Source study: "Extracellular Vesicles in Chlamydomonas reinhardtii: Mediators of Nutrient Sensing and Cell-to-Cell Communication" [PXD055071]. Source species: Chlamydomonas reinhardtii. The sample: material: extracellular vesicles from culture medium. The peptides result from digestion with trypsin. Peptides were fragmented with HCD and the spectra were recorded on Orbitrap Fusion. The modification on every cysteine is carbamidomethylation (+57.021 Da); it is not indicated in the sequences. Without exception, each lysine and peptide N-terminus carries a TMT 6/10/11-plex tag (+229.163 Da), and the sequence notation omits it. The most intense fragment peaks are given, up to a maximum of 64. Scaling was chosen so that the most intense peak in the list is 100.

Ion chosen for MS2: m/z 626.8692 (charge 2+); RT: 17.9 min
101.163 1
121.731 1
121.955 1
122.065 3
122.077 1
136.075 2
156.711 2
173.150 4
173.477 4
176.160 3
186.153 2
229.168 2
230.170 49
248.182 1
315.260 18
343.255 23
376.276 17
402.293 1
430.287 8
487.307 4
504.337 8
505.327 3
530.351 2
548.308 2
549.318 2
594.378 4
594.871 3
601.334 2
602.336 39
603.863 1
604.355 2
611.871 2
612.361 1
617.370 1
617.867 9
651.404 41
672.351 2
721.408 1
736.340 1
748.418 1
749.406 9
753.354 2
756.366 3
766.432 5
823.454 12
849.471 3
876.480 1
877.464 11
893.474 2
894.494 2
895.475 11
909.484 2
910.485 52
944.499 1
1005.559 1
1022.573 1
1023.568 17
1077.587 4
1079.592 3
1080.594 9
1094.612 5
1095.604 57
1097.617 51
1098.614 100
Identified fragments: 910.485 is y6, 230.170 is whole tag, 651.404 is y3, 602.336 is b4, 343.255 is b1, 315.260 is a1, 376.276 is y1, 823.454 is y5, 877.464 is b6, 617.867 is precursor-18^2+, 749.406 is b5, 504.337 is y2, 430.287 is b2, 766.432 is y4, 487.307 is b3, 849.471 is a6, 748.418 is y4-18, 721.408 is a5, 402.293 is a2
Sequences that fit: {"ISGDFQK": "99%"}
Modified residues: only the fixed ones
Molecular formula: C51[13C]8H95N11[15N]2O16
Intensity explained: 49%
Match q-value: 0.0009
Organism: Chlamydomonas reinhardtii
Stretches of unproven order: none